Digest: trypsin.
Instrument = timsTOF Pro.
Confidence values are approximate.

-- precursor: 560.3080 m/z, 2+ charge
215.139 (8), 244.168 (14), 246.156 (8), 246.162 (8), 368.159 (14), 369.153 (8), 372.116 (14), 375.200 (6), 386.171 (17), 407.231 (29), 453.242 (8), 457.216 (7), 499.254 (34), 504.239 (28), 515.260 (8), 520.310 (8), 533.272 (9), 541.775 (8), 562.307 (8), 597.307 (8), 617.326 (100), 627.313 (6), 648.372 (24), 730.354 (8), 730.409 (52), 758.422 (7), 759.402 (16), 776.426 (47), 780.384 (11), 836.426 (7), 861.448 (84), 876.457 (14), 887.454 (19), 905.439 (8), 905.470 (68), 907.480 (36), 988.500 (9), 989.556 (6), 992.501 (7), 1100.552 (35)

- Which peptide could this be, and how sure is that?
  TLEQQLYPK
Conf.: 0.99

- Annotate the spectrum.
  215.139 b2+, 244.168 y2+, 407.231 y3+, 453.242 y7++, 499.254 LEQQ internal, 520.310 y4+, 533.272 QQLY internal, 648.372 y5+, 759.402 y6-NH3+, 776.426 y6+, 876.457 b7+, 887.454 y7-H2O+, 905.470 y7+

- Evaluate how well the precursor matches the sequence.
  By calculation the m/z is 560.3059, which means an error of +3.8 ppm.

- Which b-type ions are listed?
  b2 and b7.

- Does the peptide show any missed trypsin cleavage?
  No missed sites.

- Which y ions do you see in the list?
  y2, y3, y4, y5, y6 and y7.